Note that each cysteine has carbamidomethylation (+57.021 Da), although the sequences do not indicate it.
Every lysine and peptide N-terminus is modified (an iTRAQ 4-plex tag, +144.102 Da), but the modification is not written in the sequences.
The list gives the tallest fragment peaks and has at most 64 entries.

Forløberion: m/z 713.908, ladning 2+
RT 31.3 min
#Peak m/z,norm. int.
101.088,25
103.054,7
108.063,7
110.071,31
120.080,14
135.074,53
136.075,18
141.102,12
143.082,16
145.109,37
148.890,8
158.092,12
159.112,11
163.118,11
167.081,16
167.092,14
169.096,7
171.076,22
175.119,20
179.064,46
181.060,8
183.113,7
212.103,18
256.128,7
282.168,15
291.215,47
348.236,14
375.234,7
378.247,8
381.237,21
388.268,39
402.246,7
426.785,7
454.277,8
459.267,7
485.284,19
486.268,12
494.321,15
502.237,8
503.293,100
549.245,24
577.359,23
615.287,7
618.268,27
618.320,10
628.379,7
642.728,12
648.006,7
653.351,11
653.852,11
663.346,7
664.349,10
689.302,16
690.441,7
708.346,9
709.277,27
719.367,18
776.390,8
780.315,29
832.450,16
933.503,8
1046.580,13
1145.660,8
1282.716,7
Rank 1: HVLTLTDQVTR
Conf.: firm, 99%
Formula: C59[13C]3H107N18[15N]O19
Calculated mass: 1425.8062 Da
Backbone bonds with an ion: 9 of 10
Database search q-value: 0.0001
Protein match: Integrin beta-3 (ITGB3, P05106)
Protein positions: 218-228
Protein's organism: Homo sapiens
Precursor neutral mass: 1425.801 Da
Annotation: 110.071: immonium H; 145.109: intact tag; 158.092: y1-NH3; 175.119: y1; 282.168: b1; 375.234: y3; 381.237: b2; 485.284: y4-H2O; 486.268: y4-NH3; 494.321: b3; 503.293: y4; 577.359: b4-H2O; 618.320: y5; 690.441: b5-H2O; 719.367: y6; 832.450: y7; 933.503: y8; 1046.580: y9; 1145.660: y10

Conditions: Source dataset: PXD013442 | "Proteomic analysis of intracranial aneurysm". Sample source (organism): Homo sapiens. Conditions of this sample: material: brain vessel tissue; groups in itraq mix: control and three intracranial aneurysm subgroups (pooled). The peptides result from digestion with trypsin. Acquired on LTQ Orbitrap with HCD.